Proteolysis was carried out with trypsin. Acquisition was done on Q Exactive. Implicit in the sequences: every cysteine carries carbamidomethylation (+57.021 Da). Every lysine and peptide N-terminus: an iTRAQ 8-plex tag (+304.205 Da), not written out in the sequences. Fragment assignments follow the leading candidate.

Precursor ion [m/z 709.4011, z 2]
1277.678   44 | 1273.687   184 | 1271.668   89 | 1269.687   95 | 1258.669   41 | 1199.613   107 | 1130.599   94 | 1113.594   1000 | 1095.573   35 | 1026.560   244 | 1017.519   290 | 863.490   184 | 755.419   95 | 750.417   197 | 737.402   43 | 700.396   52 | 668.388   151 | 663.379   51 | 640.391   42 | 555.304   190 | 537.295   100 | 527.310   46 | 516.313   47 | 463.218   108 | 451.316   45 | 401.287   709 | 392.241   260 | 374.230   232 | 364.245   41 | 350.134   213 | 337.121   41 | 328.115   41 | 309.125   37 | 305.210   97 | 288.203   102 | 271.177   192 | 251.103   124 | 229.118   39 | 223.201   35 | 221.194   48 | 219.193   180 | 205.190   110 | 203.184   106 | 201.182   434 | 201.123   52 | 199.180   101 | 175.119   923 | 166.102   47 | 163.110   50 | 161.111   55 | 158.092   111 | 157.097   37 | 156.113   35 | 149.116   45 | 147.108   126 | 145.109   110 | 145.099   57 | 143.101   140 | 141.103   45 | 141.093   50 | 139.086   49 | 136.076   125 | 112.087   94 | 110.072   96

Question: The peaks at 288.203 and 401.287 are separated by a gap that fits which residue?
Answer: Observed 113.084, residue mass 113.084, matched to leucine or isoleucine (L/I).

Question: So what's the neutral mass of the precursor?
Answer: 1416.788 Da, the result of (m/z minus 1.00728) times 2.

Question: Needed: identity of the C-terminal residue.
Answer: The residue is arginine (R).

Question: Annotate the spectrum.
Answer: 175.12 [y1], 288.20 [y2], 401.29 [y3], 516.31 [y4], 663.38 [y5], 750.42 [y6], 863.49 [y7], 1026.56 [y8], 392.24 [b1], 555.30 [b2], 668.39 [b3], 755.42 [b4], 1017.52 [b6], 1130.60 [b7], 158.09 [y1-17], 271.18 [y2-17], 537.30 [b2-18], 737.40 [b4-18], 364.25 [a1], 527.31 [a2], 640.39 [a3], 700.40 [prec-18^2], 201.12 [internal IS], 229.12 [internal DI], 350.13 [internal SFD], 463.22 [internal ISFD], 112.09 [immonium R-17], 136.08 [immonium Y], 305.21 [cleaved tag]

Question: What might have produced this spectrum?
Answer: SYISFDILR - high

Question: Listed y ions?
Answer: y1, y2, y3, y4, y5, y6, y7 and y8.